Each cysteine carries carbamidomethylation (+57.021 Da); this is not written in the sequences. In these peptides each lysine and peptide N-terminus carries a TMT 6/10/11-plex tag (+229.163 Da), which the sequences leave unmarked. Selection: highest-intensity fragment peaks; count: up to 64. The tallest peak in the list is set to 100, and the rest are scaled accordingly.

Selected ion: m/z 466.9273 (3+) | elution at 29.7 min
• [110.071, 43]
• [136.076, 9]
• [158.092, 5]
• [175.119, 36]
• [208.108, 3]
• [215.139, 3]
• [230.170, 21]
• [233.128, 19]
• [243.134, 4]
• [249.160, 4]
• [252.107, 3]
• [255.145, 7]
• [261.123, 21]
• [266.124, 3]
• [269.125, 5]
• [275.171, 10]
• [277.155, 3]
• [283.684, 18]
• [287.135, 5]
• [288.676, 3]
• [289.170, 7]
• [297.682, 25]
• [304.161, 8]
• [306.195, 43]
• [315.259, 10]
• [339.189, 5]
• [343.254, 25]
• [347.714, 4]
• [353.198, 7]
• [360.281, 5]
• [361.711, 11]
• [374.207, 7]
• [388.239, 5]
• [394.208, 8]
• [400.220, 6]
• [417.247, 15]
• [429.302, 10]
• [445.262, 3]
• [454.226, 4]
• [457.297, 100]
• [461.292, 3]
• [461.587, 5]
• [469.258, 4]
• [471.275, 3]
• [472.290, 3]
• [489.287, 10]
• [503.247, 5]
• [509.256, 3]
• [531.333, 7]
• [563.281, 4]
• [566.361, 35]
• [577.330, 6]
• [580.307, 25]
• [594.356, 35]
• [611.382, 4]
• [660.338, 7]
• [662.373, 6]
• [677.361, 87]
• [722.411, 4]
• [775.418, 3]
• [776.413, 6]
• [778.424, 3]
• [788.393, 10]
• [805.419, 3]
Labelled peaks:
* 175.119 = y1 +R
* 304.161 = y2 +E
* 417.247 = y3 +L
* 580.307 = y4 +Y
* 677.361 = y5 +P
* 805.419 = y6 +Q
* 343.254 = b1 +I
* 457.297 = b2 +N
* 594.356 = b3 +H
* 297.682 = b3^2+
* 722.411 = b4 +Q
* 361.711 = b4^2+
* 158.092 = y1-17
* 287.135 = y2-17
* 400.220 = y3-17
* 563.281 = y4-17
* 660.338 = y5-17
* 788.393 = y6-17
* 394.208 = y6-18^2+
* 577.330 = b3-17
* 288.676 = b3-18^2+
* 289.170 = b3-17^2+
* 353.198 = b4-17^2+
* 315.259 = a1
* 429.302 = a2
* 566.361 = a3
* 215.139 = int(LE-28)
* 233.128 = int(PY-28)
* 243.134 = int(LE)
* 249.160 = int(YL-28)
* 252.107 = int(NH)
* 261.123 = int(PY)
* 266.124 = int(HQ)
* 277.155 = int(YL)
* 374.207 = int(PYL)
* 503.247 = int(PYLE)
* 110.071 = imm H
* 136.076 = imm Y
* 230.170 = whole tag
Possible sequences:
#1 INHQPYLER - secure
PTMs: only the fixed ones | Formula: C60[13C]4H100N17[15N]O17 | Theoretical neutral mass: 1397.7618 Da | Precursor error: -1.3 ppm | Explained intensity: 79% | Neutral mass: 1397.760 Da | Cleavage: one end was not made by the enzyme | Order not shown by the fragments: none

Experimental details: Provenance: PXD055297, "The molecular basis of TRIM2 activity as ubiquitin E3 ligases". The study's record names Homo sapiens and Mus musculus. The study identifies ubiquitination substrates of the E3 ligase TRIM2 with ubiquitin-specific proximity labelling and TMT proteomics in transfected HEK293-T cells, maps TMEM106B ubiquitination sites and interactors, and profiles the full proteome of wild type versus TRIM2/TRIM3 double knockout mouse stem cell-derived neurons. Conditions of this sample: method: TMT isobaric labelling, high pH reversed-phase fractionation, nanoLC-MS/MS DDA; fraction: fraction 10. Proteins were proteolysed with trypsin. The experiment used HCD for fragmentation.